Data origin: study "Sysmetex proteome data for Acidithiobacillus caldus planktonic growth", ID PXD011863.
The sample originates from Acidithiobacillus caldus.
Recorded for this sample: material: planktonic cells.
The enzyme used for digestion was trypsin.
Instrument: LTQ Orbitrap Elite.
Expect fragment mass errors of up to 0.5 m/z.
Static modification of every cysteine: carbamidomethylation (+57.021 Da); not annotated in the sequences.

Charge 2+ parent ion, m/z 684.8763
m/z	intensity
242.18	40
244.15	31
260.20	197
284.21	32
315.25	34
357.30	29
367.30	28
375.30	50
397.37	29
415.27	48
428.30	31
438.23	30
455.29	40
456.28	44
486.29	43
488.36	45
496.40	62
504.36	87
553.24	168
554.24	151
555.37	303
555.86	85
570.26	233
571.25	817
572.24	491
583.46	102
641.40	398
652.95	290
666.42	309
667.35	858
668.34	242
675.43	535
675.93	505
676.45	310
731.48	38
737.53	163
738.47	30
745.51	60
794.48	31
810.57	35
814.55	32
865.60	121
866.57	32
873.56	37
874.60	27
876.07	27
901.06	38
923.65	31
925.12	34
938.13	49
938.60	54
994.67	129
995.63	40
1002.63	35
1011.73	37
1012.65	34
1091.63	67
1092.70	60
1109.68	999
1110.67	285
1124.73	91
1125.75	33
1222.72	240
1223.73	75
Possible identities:
1. PLREQIQEDLK | 99%
Formula: C59H101N17O20
Theoretical neutral mass: 1367.7409 Da
Error: -2.1 ppm
Bonds covered: 8 of 10
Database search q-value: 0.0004
Protein match: Glutamyl-tRNA amidotransferase (BAE27_09165, A0A1E7YLW6)
Stretches of unproven order: P1-R3
Labelled peaks: 242.18 -> y2-H2O | 260.20 -> y2 | 357.30 -> y3-H2O | 367.30 -> b3 | 375.30 -> y3 | 486.29 -> y4-H2O | 496.40 -> b4 | 504.36 -> y4 | 555.37 -> b9²⁺ | 675.43 -> prec-H2O²⁺ | 737.53 -> b6 | 738.47 -> b6 M+1 | 745.51 -> y6 | 865.60 -> b7 | 866.57 -> b7 M+1 | 873.56 -> y7 | 994.67 -> b8 | 995.63 -> b8 M+1 | 1002.63 -> y8 | 1091.63 -> b9-H2O | 1109.68 -> b9 | 1110.67 -> b9 M+1 | 1222.72 -> b10 | 1223.73 -> b10 M+1